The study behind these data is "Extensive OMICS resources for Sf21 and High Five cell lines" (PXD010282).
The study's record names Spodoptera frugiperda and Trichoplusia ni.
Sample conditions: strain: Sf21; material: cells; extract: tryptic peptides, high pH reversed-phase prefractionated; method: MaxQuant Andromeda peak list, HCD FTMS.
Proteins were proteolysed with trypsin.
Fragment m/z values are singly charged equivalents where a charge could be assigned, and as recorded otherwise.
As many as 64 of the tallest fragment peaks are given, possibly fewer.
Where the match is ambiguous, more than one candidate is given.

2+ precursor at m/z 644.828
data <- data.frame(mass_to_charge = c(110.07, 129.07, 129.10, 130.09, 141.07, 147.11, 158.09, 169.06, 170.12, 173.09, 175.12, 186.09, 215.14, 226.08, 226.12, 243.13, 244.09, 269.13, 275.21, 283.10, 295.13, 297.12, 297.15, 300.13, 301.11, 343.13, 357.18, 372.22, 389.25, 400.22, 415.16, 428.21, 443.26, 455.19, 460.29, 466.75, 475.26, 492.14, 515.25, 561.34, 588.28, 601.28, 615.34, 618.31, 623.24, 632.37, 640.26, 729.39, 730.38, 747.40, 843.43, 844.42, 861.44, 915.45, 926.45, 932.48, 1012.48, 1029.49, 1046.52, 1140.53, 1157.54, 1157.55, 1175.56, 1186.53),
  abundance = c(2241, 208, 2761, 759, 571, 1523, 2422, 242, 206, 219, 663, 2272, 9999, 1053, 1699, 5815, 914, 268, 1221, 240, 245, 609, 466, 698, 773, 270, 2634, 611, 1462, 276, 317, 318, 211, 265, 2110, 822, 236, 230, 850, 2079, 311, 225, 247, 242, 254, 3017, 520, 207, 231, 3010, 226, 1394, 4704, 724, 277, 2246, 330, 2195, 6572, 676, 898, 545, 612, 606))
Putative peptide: LENANDATANKK
Confidence: secure
Modifications: none
Molecular formula: C52H89N17O21
Theoretical neutral mass: 1287.6419 Da
Backbone bonds with an ion: 11 of 11
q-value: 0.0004
Neutral mass: 1287.641 Da
Order taken from the database: none
Identified fragments: 215.14 -> a2; 1046.52 -> y10; 243.13 -> b2; 861.44 -> y8; 632.37 -> y6; 747.40 -> y7; 129.10 -> y1-H2O; 357.18 -> b3; 158.09 -> internal-NA-CO; 186.09 -> internal-NA; 932.48 -> y9; 1029.49 -> y10-NH3; 460.29 -> y4; 561.34 -> y5; 147.11 -> y1; 389.25 -> y3; 844.42 -> y8-NH3; 275.21 -> y2; 226.08 -> internal-EN-H2O; 244.09 -> internal-EN; 515.25 -> y10-NH3^2+; 466.75 -> y9^2+; 301.11 -> internal-AND; 130.09 -> y1-NH3; 915.45 -> y9-NH3; 300.13 -> internal-NAN; 1175.56 -> y11; 372.22 -> y3-NH3; 1157.55 -> y11-H2O; 640.26 -> b6-NH3; 428.21 -> b4; 588.28 -> y11^2+; 400.22 -> a4; 615.34 -> y6-NH3; 730.38 -> y7-NH3; 843.43 -> y8-H2O; 173.09 -> internal-AT; 443.26 -> y4-NH3; 729.39 -> y7-H2O